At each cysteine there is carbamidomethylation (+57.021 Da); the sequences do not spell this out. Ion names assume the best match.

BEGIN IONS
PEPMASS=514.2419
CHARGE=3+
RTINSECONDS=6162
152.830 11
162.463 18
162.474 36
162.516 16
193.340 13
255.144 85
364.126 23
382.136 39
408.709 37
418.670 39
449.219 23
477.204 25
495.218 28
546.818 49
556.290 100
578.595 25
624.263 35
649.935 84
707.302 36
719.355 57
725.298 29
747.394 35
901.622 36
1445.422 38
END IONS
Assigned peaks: 255.14 y2; 556.29 y5; 719.36 y6; 408.71 y7 2+; 382.14 b3; 495.22 b4; 624.26 b5; 725.30 b6; 364.13 b3-H2O; 477.20 b4-H2O; 707.30 b6-H2O
Shortlist:
1. EHDIETPYGMLHV: 0.99
Calculated monoisotopic mass: 1539.7028 Da | Error: +0.7 ppm | Share of listed intensity explained: 54% | Bond coverage: 7 of 12 | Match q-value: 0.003 | Precursor neutral mass: 1539.704 Da

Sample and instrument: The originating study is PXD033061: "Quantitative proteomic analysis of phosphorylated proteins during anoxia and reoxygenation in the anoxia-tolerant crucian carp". Sample from Carassius carassius. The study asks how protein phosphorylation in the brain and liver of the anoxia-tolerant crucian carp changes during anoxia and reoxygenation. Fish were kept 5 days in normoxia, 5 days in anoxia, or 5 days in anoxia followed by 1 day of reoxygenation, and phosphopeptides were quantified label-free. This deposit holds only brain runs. Conditions of this sample: material: brain; extract: phosphopeptides (TiO2 enrichment). Protein cleavage by trypsin. Which instrument? Q Exactive.